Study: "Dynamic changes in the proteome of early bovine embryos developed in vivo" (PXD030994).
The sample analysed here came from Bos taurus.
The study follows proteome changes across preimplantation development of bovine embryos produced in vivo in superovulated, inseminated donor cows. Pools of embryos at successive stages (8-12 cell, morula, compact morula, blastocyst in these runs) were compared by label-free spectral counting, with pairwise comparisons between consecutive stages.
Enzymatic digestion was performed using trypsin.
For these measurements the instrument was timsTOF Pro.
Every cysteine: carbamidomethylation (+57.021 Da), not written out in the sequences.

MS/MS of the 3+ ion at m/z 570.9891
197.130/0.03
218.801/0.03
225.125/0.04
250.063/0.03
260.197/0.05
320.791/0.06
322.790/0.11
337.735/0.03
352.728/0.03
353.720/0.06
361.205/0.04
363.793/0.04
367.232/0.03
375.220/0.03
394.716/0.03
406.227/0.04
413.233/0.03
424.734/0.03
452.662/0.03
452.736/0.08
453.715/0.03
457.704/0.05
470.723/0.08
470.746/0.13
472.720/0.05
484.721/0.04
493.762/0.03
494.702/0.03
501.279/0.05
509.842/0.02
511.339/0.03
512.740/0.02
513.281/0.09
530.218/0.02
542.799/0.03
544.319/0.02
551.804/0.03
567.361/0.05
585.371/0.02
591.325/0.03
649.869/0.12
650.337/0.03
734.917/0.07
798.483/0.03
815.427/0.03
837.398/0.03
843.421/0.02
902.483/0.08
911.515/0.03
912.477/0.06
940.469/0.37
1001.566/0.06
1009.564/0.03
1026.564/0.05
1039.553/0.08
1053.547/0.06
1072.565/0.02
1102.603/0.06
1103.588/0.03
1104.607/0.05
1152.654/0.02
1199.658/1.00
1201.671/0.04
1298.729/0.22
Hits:
1. ELGIVPTVIRDEELK, probability 99%
PTMs: none
Formula: C76H131N19O25
Theoretical neutral mass: 1709.9564 Da
Error: -6.4 ppm
Taxon: Bos taurus
Measured neutral mass: 1709.945 Da
Residues the ladder does not order: E1-L2, G3-I4, I9-E13, L14-K15
Peaks accounted for:
1199.658 → y10
1298.729 → y11
649.869 → y11^2+
902.483 → y7
734.917 → y13^2+
1001.566 → y8
1102.603 → y9
501.279 → y8^2+
567.361 → internal PTVIR
260.197 → y2
225.125 → b2-18
367.232 → internal GIVP
413.233 → b4
551.804 → y9^2+
542.799 → y9-18^2+
591.325 → y10-18^2+
530.218 → internal RDEE